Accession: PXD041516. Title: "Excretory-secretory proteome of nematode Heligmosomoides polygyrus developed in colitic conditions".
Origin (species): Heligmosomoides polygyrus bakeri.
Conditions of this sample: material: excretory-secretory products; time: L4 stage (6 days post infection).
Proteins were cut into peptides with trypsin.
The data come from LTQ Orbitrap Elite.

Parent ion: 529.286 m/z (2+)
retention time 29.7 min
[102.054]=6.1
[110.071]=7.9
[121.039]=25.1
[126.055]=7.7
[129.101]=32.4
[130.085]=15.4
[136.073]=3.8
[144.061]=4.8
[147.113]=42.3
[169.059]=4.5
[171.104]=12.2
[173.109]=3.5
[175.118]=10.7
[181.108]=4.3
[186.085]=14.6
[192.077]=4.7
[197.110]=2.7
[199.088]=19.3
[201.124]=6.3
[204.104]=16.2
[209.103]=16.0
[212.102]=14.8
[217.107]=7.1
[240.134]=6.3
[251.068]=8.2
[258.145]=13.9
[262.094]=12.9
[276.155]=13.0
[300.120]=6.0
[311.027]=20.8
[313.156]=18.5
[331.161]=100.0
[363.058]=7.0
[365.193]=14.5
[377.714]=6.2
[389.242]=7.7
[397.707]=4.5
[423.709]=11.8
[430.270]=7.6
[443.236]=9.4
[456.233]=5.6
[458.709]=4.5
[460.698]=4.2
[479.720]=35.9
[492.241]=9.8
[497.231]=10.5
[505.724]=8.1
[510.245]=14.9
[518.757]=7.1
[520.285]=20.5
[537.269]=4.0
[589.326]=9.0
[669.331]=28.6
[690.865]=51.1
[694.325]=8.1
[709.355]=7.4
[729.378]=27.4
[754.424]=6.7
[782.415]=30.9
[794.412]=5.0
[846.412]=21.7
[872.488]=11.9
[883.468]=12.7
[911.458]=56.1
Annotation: 102.054 (imm E); 129.101 (y1-H2O); 130.085 (y1-NH3); 147.113 (y1); 169.059 (b2-NH3); 186.085 (b2); 258.145 (y2-H2O); 276.155 (y2); 389.242 (y3); 443.236 (b4); 456.233 (b8^2+); 520.285 (precursor-H2O^2+); 669.331 (b6); 754.424 (a7); 782.415 (b7); 872.488 (y7); 883.468 (a8); 911.458 (b8)
Shortlist:
1. GQTRPELEK (95%)
Mods: none | Matched intensity: 35% | Bonds covered: 5 of 8 | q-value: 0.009 | Source protein: Rep_fac-A_C domain-containing protein (HPBE_LOCUS5823, A0A183FGM4) | Protein's organism: Heligmosomoides polygyrus | Measured neutral mass: 1056.557 Da